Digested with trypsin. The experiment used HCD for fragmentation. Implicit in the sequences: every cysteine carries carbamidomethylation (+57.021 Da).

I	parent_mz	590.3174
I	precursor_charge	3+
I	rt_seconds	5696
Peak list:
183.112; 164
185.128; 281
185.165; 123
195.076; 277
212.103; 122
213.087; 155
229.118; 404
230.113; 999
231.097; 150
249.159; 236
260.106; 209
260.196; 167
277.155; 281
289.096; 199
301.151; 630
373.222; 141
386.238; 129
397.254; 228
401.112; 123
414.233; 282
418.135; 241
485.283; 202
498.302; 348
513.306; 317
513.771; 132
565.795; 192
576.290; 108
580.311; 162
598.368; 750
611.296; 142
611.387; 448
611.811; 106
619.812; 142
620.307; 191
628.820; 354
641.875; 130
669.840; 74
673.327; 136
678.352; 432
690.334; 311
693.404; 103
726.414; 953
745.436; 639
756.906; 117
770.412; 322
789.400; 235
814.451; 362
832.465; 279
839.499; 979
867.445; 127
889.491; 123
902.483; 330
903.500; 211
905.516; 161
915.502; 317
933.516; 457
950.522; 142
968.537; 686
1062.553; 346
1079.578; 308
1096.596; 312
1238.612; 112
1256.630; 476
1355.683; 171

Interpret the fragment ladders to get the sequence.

Charge 3+ and m/z 590.3174 put the neutral mass of the precursor at 1767.930 Da.

y series | from C-terminus | start H2O + H+ (19.018):
y2 260.196: +241.178 = a mass that would fit K + L/I
y3 397.254: +137.058 = H
y4 498.302: +101.048 = T
y5 611.387: +113.085 = L/I
y6 726.414: +115.027 = D
y7 839.499: +113.085 = L/I
y8 968.537: +129.038 = a gap consistent with E
y9 1096.596: +128.059 = Q
y10 1256.630: +160.034 = C(+57.02)
y11 1355.683: +99.053 = V
Between the last y ion and the whole peptide (MH+): 413.25 = a stretch of undetermined residues

b series, reading in from the N-terminus, initial value a proton (1.007):
b2 230.113: +229.106 = a mass that would fit Q + T
b3 301.151: +71.038 = A
b4 414.233: +113.082 = L/I
b5 513.306: +99.073 = V
b6 673.327: +160.021 = C(+57.02)

What the steps support is (229.106 Da)ALVCQ(129.038 Da)LDLTH(241.178 Da); they leave the rest open. Any L could be I.

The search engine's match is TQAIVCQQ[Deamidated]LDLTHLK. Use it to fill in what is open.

229.106: TQ, 229.106 by calculation
129.038: Q[Deamidated], 129.043 by calculation
241.178: LK, 241.179 by calculation
Whole peptide: calculated 1767.919 Da, measured 1767.930.

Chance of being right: 0.98
Matched peaks: 230.113: b2, 839.499: y7, 726.414: y6, 968.537: y8, 301.151: b3, 1256.630: y10, 611.387: y5, 678.352: y11++, 229.118: int(LD), 628.820: y10++, 498.302: y4, 770.412: y13++, 513.306: b5, 1096.596: y9, 1079.578: y9-NH3, 414.233: b4, 185.128: int(AI), 418.135: int(CQQ[Deamidated]), 397.254: y3, 260.106: int(VC), 289.096: int(CQ), 620.307: y10-NH3++, 1355.683: y11, 260.196: y2, 213.087: b2-NH3, 950.522: y8-H2O, 619.812: y10-H2O++, 673.327: b6, 386.238: a4, 212.103: b2-H2O, 1238.612: y10-H2O, 669.840: y11-NH3++